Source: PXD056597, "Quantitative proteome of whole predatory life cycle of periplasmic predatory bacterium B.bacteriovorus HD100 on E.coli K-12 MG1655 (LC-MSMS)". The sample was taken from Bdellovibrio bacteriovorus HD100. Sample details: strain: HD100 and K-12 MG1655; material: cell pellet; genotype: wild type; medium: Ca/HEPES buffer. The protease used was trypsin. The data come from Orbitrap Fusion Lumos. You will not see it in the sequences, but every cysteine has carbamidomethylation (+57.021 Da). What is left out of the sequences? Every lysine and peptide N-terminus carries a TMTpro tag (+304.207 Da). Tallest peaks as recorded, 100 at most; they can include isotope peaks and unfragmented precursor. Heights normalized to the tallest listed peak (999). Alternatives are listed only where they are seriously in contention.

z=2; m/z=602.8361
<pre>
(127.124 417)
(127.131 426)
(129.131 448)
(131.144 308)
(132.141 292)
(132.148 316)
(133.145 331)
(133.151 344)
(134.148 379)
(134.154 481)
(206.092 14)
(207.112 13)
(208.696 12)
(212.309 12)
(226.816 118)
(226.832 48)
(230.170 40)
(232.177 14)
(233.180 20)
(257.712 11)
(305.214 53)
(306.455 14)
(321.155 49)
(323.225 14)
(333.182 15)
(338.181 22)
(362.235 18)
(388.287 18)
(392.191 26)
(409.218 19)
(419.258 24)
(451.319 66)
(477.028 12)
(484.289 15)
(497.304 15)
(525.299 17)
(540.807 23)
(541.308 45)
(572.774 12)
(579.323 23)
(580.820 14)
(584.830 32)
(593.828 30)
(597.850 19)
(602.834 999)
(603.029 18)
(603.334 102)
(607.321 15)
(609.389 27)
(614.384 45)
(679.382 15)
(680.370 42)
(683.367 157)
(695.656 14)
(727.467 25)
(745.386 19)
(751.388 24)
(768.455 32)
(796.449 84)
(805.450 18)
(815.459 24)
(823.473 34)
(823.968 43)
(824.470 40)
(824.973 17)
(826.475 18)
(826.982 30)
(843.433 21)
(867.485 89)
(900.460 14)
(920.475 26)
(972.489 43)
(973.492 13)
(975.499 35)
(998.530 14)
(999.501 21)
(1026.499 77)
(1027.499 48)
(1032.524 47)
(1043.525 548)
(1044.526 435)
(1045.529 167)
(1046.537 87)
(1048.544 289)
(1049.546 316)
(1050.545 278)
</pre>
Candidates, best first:
- GYTGIAYR - 99%
Theoretical neutral mass: 1203.6573 Da; Explained intensity: 61%; From protein: Bacterial surface antigen (Bd2495, Q6MKB1); Residues: 598-605; Organism: Bdellovibrio bacteriovorus; Precursor neutral mass: 1203.658 Da; Residues whose order the peaks leave open: Y7-R8
Marked peaks:
| m/z | ion |
|---|---|
| 338.181 | y2 +YR |
| 409.218 | y3 +A |
| 579.323 | y5 +GI |
| 680.370 | y6 +T |
| 843.433 | y7 +Y |
| 362.235 | b1 +G |
| 525.299 | b2 +Y |
| 683.367 | b4 +TG |
| 796.449 | b5 +I |
| 867.485 | b6 +A |
| 321.155 | y2-17 |
| 392.191 | y3-17 |
| 497.304 | a2 |
| 768.455 | a5 |
| 593.828 | precursor-18^2+ |
| 602.834 | precursor^2+ |
| 305.214 | tag ion |
| 127.124 | reporter |
| 127.131 | reporter |
| 129.131 | reporter |
| 131.144 | reporter |
| 132.141 | reporter |
| 132.148 | reporter |
| 133.145 | reporter |
| 133.151 | reporter |
| 134.148 | reporter |
| 134.154 | reporter |
| 603.334 | precursor^2+ iso1 |